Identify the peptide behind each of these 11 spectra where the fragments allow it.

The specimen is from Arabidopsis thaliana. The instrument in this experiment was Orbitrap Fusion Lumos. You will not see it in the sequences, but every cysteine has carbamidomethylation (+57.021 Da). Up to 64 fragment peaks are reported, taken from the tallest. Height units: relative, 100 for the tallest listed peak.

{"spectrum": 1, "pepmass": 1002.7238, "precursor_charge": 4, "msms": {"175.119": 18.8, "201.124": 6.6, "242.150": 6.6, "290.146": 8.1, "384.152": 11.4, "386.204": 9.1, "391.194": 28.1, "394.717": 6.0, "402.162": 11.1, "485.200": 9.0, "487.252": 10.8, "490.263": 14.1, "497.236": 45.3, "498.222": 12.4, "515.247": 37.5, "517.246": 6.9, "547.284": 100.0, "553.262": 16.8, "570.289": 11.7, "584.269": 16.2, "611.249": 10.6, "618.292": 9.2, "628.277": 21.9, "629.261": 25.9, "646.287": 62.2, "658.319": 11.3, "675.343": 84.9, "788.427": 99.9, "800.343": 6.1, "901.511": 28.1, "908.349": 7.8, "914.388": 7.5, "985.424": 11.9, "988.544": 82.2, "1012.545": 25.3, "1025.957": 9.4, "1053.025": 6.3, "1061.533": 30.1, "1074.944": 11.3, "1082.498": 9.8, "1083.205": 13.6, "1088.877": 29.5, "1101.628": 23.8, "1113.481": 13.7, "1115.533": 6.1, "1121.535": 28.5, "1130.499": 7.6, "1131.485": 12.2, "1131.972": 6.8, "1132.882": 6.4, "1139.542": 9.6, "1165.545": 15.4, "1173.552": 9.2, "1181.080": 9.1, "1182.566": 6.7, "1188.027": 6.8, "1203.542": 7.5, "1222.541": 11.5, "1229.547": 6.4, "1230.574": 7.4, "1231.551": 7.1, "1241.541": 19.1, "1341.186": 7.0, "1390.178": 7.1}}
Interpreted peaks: none made
Best hit: no reliable match

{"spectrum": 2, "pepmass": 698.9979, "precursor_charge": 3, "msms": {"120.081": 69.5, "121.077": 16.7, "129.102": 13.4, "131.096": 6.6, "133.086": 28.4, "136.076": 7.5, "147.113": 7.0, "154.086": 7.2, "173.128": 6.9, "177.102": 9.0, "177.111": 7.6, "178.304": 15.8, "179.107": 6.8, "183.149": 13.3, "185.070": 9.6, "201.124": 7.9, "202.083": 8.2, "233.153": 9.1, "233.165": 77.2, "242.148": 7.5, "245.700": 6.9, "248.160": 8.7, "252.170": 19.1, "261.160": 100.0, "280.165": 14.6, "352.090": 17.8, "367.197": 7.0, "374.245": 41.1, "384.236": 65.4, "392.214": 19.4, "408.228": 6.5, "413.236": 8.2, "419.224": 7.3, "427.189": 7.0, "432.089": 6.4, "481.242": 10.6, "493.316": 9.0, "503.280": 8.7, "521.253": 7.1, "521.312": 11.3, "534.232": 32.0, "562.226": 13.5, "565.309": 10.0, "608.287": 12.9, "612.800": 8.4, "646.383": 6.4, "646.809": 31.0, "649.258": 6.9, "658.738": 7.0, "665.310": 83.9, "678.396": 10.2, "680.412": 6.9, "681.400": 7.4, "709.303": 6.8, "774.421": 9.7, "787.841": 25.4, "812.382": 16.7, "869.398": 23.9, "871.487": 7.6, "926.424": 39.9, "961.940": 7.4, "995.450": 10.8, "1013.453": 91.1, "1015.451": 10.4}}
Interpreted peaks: 147.113 is y1 +K, 248.160 is y2 +T, 392.214 is y4 +GS, 521.253 is y5 +E, 608.287 is y6 +S, 665.310 is y7 +G, 812.382 is y8 +F, 869.398 is y9 +G, 926.424 is y10 +G, 1013.453 is y11 +S, 787.841 is y16++, 261.160 is b2 +LF, 374.245 is b3 +L, 521.312 is b4 +F, 129.102 is y1-H2O, 995.450 is y11-H2O, 646.809 is y14-H3PO4++, 774.421 is b7-H3PO4, 233.165 is a2, 493.316 is a4, 173.128 is internal IS-CO, 201.124 is internal IS, 202.083 is internal SGG, 352.090 is internal PSS(+79.97), 408.228 is internal FLF, 562.226 is internal PSS(+79.97)PI, 649.258 is internal PSS(+79.97)PIS, 120.081 is Imm-F
Best hit: LFLFPSS(+79.97)PISGGFGSEGSTK (95%)
Order not fixed by the main ion series: L1-F2, P5-I9, G17-S18

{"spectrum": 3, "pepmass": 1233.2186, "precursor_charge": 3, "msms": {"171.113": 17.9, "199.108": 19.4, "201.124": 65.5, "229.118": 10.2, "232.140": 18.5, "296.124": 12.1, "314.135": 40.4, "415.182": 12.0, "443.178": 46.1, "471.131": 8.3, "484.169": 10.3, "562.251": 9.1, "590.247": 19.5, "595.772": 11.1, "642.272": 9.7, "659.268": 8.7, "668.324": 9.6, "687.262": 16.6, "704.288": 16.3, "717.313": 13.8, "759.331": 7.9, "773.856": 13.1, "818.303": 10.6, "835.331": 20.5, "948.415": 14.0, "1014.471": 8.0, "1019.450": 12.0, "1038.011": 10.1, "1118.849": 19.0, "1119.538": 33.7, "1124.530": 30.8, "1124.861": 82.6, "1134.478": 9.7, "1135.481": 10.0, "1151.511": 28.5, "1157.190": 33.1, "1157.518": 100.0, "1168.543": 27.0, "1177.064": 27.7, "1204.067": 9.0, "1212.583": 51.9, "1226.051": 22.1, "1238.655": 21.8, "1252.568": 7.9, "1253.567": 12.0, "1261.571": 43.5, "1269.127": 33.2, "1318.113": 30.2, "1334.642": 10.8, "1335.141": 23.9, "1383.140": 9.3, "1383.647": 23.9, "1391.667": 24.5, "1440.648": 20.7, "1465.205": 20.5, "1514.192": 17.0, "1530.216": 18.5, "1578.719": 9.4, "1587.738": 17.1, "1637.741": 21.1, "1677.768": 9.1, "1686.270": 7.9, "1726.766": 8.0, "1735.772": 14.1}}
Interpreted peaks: 232.140 is y2 +GR, 642.272 is y5 +SRS(+79.97), 595.772 is y10++, 717.313 is y12++ +NE, 773.856 is y13++ +L, 1168.543 is y19++, 1226.051 is y20++ +D, 1261.571 is y21++ +A, 1318.113 is y22++ +L, 1383.647 is y23++ +M, 1440.648 is y24++ +N, 1514.192 is y25++ +F, 1578.719 is y26++ +E, 1157.190 is y29+++ +PTD, 229.118 is b2 +DI, 668.324 is y12-H3PO4++, 1038.011 is y18-H3PO4++, 1119.538 is y19-H3PO4++, 1177.064 is y20-H3PO4++, 1212.583 is y21-H3PO4++, 1252.568 is y21-H2O++, 1269.127 is y22-H3PO4++, 1334.642 is y23-H3PO4++, 1391.667 is y24-H3PO4++, 1465.205 is y25-H3PO4++, 1686.270 is y29-H3PO4++, 1726.766 is y29-NH3++, 201.124 is a2, 171.113 is internal PT-CO, 199.108 is internal PT, 296.124 is internal PTD-H2O, 314.135 is internal PTD, 443.178 is internal PTDE, 590.247 is internal PTDEF, 704.288 is internal PTDEFN, 1157.518 is y29+++ isotope, 1335.141 is y23-H3PO4++ isotope
Best hit: DIPTDEFNMLADYEQQQLLNEYSNALSRS(+79.97)GR (55%); alternatively DIPTDEFNMLADYEQQQLLNEYSNALS(+79.97)RSGR (35%); alternatively DIPTDEFNMLADYEQQQLLNEYS(+79.97)NALSRSGR (5%)

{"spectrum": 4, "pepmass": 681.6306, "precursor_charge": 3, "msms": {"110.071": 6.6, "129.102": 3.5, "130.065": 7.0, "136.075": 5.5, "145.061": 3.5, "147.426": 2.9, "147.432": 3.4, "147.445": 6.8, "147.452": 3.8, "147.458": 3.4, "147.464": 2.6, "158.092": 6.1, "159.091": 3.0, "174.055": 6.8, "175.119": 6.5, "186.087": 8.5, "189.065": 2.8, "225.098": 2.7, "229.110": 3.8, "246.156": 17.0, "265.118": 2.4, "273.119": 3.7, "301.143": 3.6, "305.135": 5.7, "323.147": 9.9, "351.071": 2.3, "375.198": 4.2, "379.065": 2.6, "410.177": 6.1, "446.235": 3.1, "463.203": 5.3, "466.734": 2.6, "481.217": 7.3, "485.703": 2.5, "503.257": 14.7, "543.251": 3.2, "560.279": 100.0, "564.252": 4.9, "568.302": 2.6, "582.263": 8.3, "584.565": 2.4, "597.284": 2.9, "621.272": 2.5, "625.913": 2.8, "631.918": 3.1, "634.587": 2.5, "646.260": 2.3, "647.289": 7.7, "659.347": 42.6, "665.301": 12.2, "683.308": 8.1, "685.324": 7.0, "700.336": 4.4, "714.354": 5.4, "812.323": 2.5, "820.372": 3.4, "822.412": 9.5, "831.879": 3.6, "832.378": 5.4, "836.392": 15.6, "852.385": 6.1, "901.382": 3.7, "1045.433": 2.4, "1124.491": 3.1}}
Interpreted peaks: 175.119 is y1 +R, 246.156 is y2 +A, 375.198 is y3 +E, 446.235 is y4 +A, 503.257 is y5 +G, 560.279 is y6 +G, 659.347 is y7 +V, 822.412 is y8 +Y, 186.087 is b2 +NA, 323.147 is b3 +H, 410.177 is b4 +S, 481.217 is b5 +A, 582.263 is b6 +T, 683.308 is b7 +T, 543.251 is y6-NH3, 466.734 is y9-H2O++, 305.135 is b3-H2O, 463.203 is b5-H2O, 564.252 is b6-H2O, 665.301 is b7-H2O, 158.092 is a2, 225.098 is internal HS, 110.071 is Imm-H, 136.075 is Imm-Y, 159.091 is Imm-W
Best hit: NAHSATTWS(+79.97)GQYVGGAEAR (95%)
Order not fixed by the main ion series: N1-A2, W8-Q11

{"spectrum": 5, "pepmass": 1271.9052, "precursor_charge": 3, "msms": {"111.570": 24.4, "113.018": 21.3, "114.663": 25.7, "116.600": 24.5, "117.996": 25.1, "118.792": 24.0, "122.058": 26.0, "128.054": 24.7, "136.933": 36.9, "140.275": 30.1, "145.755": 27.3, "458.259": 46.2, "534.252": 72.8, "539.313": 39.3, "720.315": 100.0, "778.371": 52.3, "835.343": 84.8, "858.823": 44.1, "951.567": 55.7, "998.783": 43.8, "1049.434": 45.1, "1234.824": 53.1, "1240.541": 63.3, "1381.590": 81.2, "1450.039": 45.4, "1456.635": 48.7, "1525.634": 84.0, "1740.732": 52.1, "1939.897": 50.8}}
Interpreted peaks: none made
Best hit: no reliable match

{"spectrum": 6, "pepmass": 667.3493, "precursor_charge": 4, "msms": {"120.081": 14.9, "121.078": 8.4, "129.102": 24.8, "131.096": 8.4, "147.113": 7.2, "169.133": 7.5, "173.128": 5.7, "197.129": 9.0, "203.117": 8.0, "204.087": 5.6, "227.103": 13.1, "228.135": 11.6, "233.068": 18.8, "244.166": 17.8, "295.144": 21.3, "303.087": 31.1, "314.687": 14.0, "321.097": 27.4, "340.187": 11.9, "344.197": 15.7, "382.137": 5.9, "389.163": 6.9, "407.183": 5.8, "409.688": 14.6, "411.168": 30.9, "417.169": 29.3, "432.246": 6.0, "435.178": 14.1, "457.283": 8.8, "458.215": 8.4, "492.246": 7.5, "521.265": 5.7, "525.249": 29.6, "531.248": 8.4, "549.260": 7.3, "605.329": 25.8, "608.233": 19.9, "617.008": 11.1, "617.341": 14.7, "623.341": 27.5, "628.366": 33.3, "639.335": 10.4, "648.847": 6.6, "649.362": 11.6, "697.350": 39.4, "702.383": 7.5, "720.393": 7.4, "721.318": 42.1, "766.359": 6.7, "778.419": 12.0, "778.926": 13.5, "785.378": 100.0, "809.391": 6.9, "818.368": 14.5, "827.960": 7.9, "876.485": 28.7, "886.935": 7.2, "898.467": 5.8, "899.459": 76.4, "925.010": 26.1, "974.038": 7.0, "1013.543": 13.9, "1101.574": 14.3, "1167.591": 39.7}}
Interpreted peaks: 147.113 is y1 +K, 244.166 is y2 +P, 432.246 is y4 +ST, 628.366 is y6 +PV, 314.687 is y6++, 1167.591 is y11, 778.419 is y14++ +FIK, 827.960 is y15++ +V, 876.485 is y16++ +P, 925.010 is y17++ +P, 617.008 is y17+++, 649.362 is y18+++ +P, 382.137 is b3 +IST(+79.97), 608.233 is b5 +PE, 721.318 is b6 +L, 818.368 is b7 +P, 129.102 is y1-H2O, 639.335 is y12-H2O++, 623.341 is b6-H3PO4, 720.393 is b7-H3PO4, 173.128 is a2, 340.187 is internal PEL, 344.197 is internal PVF, 457.283 is internal PVFI, 120.081 is Imm-F, 617.341 is y17+++ isotope, 778.926 is y14++ isotope
Best hit: IST(+79.97)PELPPPVFIKPESPEPVSTPK (55%); alternatively IS(+79.97)TPELPPPVFIKPESPEPVSTPK (40%)

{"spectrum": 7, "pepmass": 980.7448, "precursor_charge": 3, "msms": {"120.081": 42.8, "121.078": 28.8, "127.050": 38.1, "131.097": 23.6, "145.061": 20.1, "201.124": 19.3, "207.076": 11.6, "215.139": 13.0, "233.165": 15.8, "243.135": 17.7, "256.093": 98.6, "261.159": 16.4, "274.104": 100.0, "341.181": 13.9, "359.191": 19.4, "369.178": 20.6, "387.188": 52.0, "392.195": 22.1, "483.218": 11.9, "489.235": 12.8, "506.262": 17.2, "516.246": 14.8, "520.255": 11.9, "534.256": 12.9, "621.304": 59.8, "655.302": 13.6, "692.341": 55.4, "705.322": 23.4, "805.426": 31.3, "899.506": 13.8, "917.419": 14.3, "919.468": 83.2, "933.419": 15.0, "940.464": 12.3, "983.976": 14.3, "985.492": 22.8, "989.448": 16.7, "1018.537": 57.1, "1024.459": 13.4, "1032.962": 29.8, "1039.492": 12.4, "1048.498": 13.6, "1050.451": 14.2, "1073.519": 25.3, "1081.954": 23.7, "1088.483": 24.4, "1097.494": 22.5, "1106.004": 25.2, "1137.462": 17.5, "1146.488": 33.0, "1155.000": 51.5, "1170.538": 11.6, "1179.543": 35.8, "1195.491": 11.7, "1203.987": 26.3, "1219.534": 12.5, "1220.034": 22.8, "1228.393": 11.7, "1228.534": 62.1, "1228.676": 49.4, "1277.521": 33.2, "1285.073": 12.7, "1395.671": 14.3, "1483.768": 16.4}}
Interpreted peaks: 392.195 is y3 +NMK, 520.255 is y4 +Q, 621.304 is y5 +T, 692.341 is y6 +A, 805.426 is y7 +L, 919.468 is y8 +N, 1018.537 is y9 +V, 1228.676 is y11 +PI, 1395.671 is y12 +S(+79.97), 1081.954 is y18++, 1203.987 is y20++ +DE, 1277.521 is y21++ +F, 145.061 is b2 +GS, 274.104 is b3 +E, 387.188 is b4 +L, 534.256 is b5 +F, 989.448 is y17-H3PO4++, 1032.962 is y18-H3PO4++, 1097.494 is y19-H3PO4++, 1137.462 is y19-H2O++, 1155.000 is y20-H3PO4++, 1228.534 is y21-H3PO4++, 1285.073 is y22-H3PO4++, 127.050 is b2-H2O, 256.093 is b3-H2O, 369.178 is b4-H2O, 516.246 is b5-H2O, 359.191 is a4, 506.262 is a5, 215.139 is internal EL-CO, 233.165 is internal LF-CO, 243.135 is internal EL, 261.159 is internal LF, 120.081 is Imm-F
Best hit: GSELFDESNS(+79.97)DHFS(+79.97)PIVNLATQNMK (85%); alternatively GSELFDES(+79.97)NSDHFS(+79.97)PIVNLATQNMK (15%)
Order not fixed by the main ion series: G1-S2, D6-E7, S8-F13, P15-I16, N23-K25

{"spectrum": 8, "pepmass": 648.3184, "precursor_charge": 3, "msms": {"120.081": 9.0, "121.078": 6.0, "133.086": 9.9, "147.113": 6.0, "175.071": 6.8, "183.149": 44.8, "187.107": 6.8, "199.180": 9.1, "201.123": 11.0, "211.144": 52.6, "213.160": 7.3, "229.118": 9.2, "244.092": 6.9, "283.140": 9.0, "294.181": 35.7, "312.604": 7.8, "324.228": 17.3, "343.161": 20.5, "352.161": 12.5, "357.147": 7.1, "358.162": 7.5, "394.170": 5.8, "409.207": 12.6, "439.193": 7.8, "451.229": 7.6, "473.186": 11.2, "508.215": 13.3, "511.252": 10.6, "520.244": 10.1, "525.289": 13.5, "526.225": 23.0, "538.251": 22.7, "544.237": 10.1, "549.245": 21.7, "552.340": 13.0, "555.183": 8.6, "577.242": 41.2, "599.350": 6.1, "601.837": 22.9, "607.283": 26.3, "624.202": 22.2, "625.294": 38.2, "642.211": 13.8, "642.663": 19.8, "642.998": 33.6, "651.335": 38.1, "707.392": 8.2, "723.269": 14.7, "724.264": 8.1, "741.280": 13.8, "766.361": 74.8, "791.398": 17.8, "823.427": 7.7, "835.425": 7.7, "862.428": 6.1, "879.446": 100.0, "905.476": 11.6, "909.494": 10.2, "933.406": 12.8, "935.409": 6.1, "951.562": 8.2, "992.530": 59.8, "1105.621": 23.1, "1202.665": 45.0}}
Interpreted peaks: 147.113 is y1 +K, 294.181 is y2 +F, 409.207 is y3 +D, 538.251 is y4 +E, 651.335 is y5 +I, 766.361 is y6 +D, 879.446 is y7 +L, 992.530 is y8 +I, 1105.621 is y9 +L, 1202.665 is y10 +P, 601.837 is y10++, 175.071 is b2 +SS, 555.183 is b5 +S(+79.97)VN, 642.211 is b6 +S, 741.280 is b7 +V, 520.244 is y4-H2O, 244.092 is b3-H3PO4, 343.161 is b4-H3PO4, 544.237 is b6-H3PO4, 624.202 is b6-H2O, 723.269 is b7-H2O, 933.406 is b9-H2O, 183.149 is internal PL-CO, 187.107 is internal SV, 201.123 is internal LD-CO, 211.144 is internal PL, 229.118 is internal LD, 324.228 is internal PLI, 358.162 is internal DIE, 473.186 is internal DIED, 552.340 is internal PLILD, 120.081 is Imm-F, 724.264 is b7-H2O isotope
Best hit: SSS(+79.97)VNSVPLILDIEDFK (75%); alternatively SS(+79.97)SVNSVPLILDIEDFK (10%); alternatively S(+79.97)SSVNSVPLILDIEDFK (10%)

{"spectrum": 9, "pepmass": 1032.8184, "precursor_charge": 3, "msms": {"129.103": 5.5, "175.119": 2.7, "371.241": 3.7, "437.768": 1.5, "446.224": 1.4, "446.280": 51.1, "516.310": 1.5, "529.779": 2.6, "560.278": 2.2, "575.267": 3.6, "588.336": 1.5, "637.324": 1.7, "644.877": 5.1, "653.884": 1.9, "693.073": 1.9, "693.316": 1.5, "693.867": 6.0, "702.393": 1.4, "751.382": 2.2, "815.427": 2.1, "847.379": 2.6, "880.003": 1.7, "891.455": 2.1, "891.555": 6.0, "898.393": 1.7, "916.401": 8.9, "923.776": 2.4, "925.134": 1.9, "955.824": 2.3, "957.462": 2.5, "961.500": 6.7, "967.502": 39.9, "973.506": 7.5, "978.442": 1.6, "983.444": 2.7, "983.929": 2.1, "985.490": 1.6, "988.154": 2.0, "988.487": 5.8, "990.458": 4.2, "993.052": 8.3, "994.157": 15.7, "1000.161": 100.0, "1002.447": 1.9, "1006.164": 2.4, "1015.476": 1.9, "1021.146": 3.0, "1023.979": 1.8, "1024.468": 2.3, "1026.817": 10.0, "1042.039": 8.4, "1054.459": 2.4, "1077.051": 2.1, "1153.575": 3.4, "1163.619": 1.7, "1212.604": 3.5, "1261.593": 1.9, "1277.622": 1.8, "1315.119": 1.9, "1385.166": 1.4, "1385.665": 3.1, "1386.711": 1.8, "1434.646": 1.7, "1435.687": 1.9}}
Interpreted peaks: 175.119 is y1 +R, 371.241 is y3 +PV, 891.555 is y8, 446.280 is y8++, 529.779 is y9++ +S(+79.97), 637.324 is y12++ +GSA, 693.867 is y13++ +L, 751.382 is y14++ +D, 815.427 is y15++ +K, 1042.039 is y19++, 1261.593 is y23++, 446.224 is b4, 575.267 is b5 +E, 847.379 is b8 +GSQ, 437.768 is y8-NH3++, 516.310 is y10-H3PO4++, 588.336 is y12-H3PO4++, 644.877 is y13-H3PO4++, 702.393 is y14-H3PO4++, 880.003 is y17-H3PO4++, 993.052 is y19-H3PO4++, 1212.604 is y23-H3PO4++, 1385.166 is y26-H3PO4++, 1435.687 is y27-H3PO4++, 916.401 is b9-H3PO4, 1054.459 is b20-H3PO4++, 1000.161 is prec-H3PO4+++, 1026.817 is prec-H2O+++, 1385.665 is y26-H3PO4++ isotope
Best hit: KTSEEGSQS(+79.97)PEQVKDLGSAS(+79.97)PPVARPVR (95%)
Order not fixed by the main ion series: K1-E4, G6-Q8, P10-V13, G17-A19, P21-R25, P26-V27

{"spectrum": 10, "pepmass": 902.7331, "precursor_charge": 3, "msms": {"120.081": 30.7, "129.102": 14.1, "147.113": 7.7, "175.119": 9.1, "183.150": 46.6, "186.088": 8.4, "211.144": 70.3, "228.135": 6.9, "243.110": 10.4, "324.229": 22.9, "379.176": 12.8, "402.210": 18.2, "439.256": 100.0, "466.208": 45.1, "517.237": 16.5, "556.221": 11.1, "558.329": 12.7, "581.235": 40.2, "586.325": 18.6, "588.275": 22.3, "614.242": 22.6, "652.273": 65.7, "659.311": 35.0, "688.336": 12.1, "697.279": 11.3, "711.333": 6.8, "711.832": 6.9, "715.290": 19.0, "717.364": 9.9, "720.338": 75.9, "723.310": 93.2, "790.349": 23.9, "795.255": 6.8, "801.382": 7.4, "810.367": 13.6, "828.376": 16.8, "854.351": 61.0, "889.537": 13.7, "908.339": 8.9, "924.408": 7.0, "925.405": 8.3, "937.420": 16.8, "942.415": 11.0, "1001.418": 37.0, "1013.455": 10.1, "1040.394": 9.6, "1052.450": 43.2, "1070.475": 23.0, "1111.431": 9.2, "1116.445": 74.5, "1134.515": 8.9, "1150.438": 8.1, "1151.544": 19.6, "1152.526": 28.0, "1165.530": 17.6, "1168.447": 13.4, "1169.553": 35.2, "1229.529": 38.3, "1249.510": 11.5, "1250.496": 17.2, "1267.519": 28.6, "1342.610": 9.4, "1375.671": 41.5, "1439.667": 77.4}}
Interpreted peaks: 175.119 is y1 +R, 379.176 is y3 +GM(+15.99), 466.208 is y4 +S, 581.235 is y5 +D, 652.273 is y6 +A, 723.310 is y7 +A, 854.351 is y8 +M, 1001.418 is y9 +F, 1116.445 is y10 +D, 1229.529 is y11 +I, 1342.610 is y12 +L, 1439.667 is y13 +P, 720.338 is y13++, 1040.394 is b10, 1111.431 is b11 +A, 1168.447 is b12 +G, 1267.519 is b13 +V, 402.210 is y4-CH4SO, 517.237 is y5-CH4SO, 588.275 is y6-CH4SO, 659.311 is y7-CH4SO, 790.349 is y8-CH4SO, 937.420 is y9-CH4SO, 1052.450 is y10-CH4SO, 1165.530 is y11-CH4SO, 1375.671 is y13-CH4SO, 688.336 is y13-CH4SO++, 711.333 is y13-H2O++, 614.242 is b7-H3PO4, 715.290 is b8-H3PO4, 795.255 is b8-H2O, 828.376 is b9-H3PO4, 908.339 is b9-H2O, 942.415 is b10-H3PO4, 1013.455 is b11-H3PO4, 1070.475 is b12-H3PO4, 1150.438 is b12-H2O, 1169.553 is b13-H3PO4, 1249.510 is b13-H2O, 1250.496 is b13-NH3, 183.150 is internal PL-CO, 186.088 is internal NA, 211.144 is internal PL, 228.135 is internal LN, 243.110 is internal NAG, 324.229 is internal PLI, 439.256 is internal PLID, 586.325 is internal PLIDF, 717.364 is internal PLIDFM, 120.081 is Imm-F, 711.832 is y13-H2O++ isotope
Best hit: GAES(+79.97)TDATLNAGVPLIDFMAADSGM(+15.99)R (60%); alternatively GAEST(+79.97)DATLNAGVPLIDFMAADSGM(+15.99)R (30%); alternatively GAESTDAT(+79.97)LNAGVPLIDFMAADSGM(+15.99)R (5%)

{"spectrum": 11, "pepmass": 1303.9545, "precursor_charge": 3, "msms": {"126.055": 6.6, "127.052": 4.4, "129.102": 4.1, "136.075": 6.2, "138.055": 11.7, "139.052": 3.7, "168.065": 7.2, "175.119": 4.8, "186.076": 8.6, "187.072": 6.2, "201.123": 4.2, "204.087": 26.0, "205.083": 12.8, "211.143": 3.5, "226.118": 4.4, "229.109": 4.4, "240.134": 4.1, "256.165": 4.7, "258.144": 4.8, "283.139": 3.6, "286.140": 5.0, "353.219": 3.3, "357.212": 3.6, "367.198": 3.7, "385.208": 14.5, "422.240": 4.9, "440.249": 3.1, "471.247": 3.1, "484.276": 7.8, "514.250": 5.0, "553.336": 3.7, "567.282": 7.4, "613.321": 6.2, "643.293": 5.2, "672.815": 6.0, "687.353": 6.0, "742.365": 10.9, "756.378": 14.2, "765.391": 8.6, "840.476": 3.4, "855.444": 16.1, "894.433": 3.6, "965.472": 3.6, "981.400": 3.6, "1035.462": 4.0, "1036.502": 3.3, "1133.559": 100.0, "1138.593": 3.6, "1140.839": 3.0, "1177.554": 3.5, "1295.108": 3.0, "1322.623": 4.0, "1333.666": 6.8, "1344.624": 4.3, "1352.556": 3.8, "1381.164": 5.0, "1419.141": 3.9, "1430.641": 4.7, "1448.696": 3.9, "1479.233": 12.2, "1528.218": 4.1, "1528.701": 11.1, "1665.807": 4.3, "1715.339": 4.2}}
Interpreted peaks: none made
Best hit: unknown